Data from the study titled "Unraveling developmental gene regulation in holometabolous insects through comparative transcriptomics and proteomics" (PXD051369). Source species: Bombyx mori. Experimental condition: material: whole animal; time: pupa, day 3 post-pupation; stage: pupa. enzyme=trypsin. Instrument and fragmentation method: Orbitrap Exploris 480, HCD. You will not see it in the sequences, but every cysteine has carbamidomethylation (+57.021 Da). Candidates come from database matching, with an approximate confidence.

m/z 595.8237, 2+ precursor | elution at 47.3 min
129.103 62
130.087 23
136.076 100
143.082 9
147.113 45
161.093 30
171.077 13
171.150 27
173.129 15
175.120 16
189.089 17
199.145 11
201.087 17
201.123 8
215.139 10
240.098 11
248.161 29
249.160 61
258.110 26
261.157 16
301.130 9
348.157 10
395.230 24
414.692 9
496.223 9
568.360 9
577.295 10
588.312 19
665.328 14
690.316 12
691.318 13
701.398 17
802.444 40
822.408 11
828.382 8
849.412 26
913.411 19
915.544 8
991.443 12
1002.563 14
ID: TSSLTLNNVNK - confident
Mods: none | Chemical formula: C49H87N15O19 | Theoretical neutral mass: 1189.6303 Da | Precursor error: +2.2 ppm | Bonds covered: 6 of 10 | Protein match: Ig-like domain-containing protein (A0A8R2M1R1) | Location: 834-844 | Organism: Bombyx mori | Precursor neutral mass: 1189.633 Da | Residues whose order the peaks leave open: T1-S2, S3-L4, N7-V9
Assignments: 129.103 (y1-H2O), 130.087 (y1-NH3), 147.113 (y1), 161.093 (a2), 171.077 (b2-H2O), 189.089 (b2), 258.110 (b3-H2O), 261.157 (y2), 588.312 (y5), 701.398 (y6), 802.444 (y7), 1002.563 (y9)